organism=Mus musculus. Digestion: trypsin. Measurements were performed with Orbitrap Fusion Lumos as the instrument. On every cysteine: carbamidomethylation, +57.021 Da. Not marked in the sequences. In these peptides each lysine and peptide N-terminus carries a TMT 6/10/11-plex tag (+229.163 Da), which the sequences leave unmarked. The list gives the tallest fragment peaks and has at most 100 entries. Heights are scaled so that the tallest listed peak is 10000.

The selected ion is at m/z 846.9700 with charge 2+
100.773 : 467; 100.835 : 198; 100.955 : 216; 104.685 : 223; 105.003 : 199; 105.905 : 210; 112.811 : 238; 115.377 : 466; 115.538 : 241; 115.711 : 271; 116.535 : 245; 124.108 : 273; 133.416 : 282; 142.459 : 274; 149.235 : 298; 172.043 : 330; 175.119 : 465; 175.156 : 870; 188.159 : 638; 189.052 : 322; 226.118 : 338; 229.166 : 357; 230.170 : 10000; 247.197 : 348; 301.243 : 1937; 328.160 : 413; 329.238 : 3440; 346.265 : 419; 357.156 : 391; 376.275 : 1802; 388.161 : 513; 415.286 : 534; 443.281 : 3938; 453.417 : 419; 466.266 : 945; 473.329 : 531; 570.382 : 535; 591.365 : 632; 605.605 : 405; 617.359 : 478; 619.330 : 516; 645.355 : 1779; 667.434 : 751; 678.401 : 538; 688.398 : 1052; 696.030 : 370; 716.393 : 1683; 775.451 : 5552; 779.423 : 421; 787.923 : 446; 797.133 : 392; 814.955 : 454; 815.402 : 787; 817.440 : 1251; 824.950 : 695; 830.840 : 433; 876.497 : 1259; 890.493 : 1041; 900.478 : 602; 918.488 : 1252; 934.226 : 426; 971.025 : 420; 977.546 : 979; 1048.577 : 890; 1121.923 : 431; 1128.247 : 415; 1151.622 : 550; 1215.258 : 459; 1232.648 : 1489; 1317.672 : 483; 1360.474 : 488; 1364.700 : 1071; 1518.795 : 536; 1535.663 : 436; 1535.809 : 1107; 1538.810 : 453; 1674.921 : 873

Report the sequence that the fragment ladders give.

The precursor ion (m/z 846.9700, charge 2+) has a neutral mass of 1691.925 Da.

y series, read from the C-terminus, beginning at water plus a proton (19.018):
y1 376.275: +357.257 = K(+229.16)
y3 591.365: +215.090 = tentatively N + T, or Q + S, order unknown
y4 678.401: +87.036 = S
y5 775.451: +97.050 = P
y6 876.497: +101.046 = T
y7 977.546: +101.049 = T
y8 1048.577: +71.031 = A
y10 1364.700: +316.123 = tentatively C(+57.02) + R, order unknown
Difference between MH+ and the last y ion: 328.23 = V with the terminal +229.16

Here is the b series, read from the N-terminus and starting from a proton (1.007):
b1 329.238: +328.231 = V with the terminal +229.16
b2 443.281: +114.043 = N
b ion 645.355: +202.074 = tentatively A + M, or D + S, order unknown
b ion 716.393: +71.038 = A
b ion 817.440: +101.047 = T
b ion 918.488: +101.048 = T
b ion 1317.672: +399.184 = a gap of unknown composition
Last b ion to MH+ minus water: 357.25 = K(+229.16)

Together the steps give VN<gap 202.074>ATTPS<gap 215.090>K, with each open stretch written as its mass.

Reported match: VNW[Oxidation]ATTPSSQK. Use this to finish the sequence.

202.074: W[Oxidation], 202.074 by calculation
215.090: SQ, 215.091 by calculation
Calculated mass 1691.925 Da; observed 1691.925 Da.

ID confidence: good
Ion assignments: 376.275 y(1) | 591.365 y(3) | 678.401 y(4) | 775.451 y(5) | 876.497 y(6) | 977.546 y(7) | 1048.577 y(8) | 1364.700 y(10) | 329.238 b(1) | 443.281 b(2) | 645.355 b(3) | 716.393 b(4) | 817.440 b(5) | 918.488 b(6) | 1317.672 b(10) | 1232.648 y(9)-H2O | 900.478 b(6)-H2O | 301.243 a(1) | 415.286 a(2) | 617.359 a(3) | 688.398 a(4) | 890.493 a(6) | 388.161 internal NW[Oxidation]A | 230.170 cleaved tag